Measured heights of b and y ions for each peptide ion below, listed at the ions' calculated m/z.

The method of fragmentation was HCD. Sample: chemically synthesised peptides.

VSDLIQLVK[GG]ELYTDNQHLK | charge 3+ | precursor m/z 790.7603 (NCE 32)
> 147.113 0.16 "y1"
> 187.108 0.25 "b2"
> 260.197 0.16 "y2"
> 302.135 0.74 "b3"
> 397.256 0.24 "y3"
> 415.219 0.44 "b4"
> 428.220 0.10 "y7++"
> 528.303 0.11 "b5"
> 639.357 0.30 "y5"
> 656.361 0.20 "b6"
> 751.884 0.25 "y11++"
> 754.384 0.23 "y6"
> 801.418 0.23 "y12++"
> 855.432 0.78 "y7"
> 857.960 0.20 "y13++"
> 921.989 0.19 "y14++"
> 978.531 0.28 "y15++"
> 1018.495 1.00 "y8"
> 1131.579 0.43 "y9"
> 1260.622 0.40 "y10"
> 1502.760 0.24 "y11"

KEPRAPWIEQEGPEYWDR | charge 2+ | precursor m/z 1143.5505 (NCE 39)
> 175.119 1.00 "y1"
> 258.145 0.02 "b2"
> 290.146 0.11 "y2"
> 476.225 0.08 "y3"
> 511.299 0.20 "b4"
> 582.336 0.09 "b5"
> 639.289 0.33 "y4"
> 682.852 0.03 "b11++"
> 824.410 0.04 "b14++"
> 865.384 0.09 "y6"
> 922.405 0.53 "y7"
> 966.455 0.03 "y15++"
> 978.552 0.07 "b8"
> 1014.982 0.98 "y16++"
> 1051.448 0.09 "y8"
> 1107.595 0.23 "b9"
> 1179.506 0.18 "y9"
> 1308.549 0.17 "y10"
> 1364.696 0.11 "b11"
> 1421.633 0.14 "y11"
> 1607.713 0.04 "y12"
> 1647.812 0.07 "b14"
> 1704.765 0.25 "y13"
> 1775.802 0.10 "y14"

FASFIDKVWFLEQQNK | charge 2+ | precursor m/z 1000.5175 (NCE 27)
> 219.113 0.18 "b2"
> 261.156 0.27 "y2"
> 306.145 0.18 "b3"
> 389.214 0.18 "y3"
> 453.213 0.18 "b4"
> 517.273 0.36 "y4"
> 566.297 0.18 "b5"
> 646.315 0.45 "y5"
> 681.324 0.27 "b6"
> 759.400 0.36 "y6"
> 809.419 0.18 "b7"
> 847.949 0.09 "y13++"
> 891.465 0.36 "y14++"
> 906.468 0.55 "y7"
> 908.488 0.73 "b8"
> 1092.547 1.00 "y8"
> 1094.567 0.36 "b9"
> 1191.616 0.55 "y9"
> 1241.635 0.18 "b10"
> 1319.711 0.27 "y10"
> 1354.719 0.18 "b11"
> 1434.738 0.45 "y11"
> 1483.762 0.18 "b12"
> 1547.822 0.09 "y12"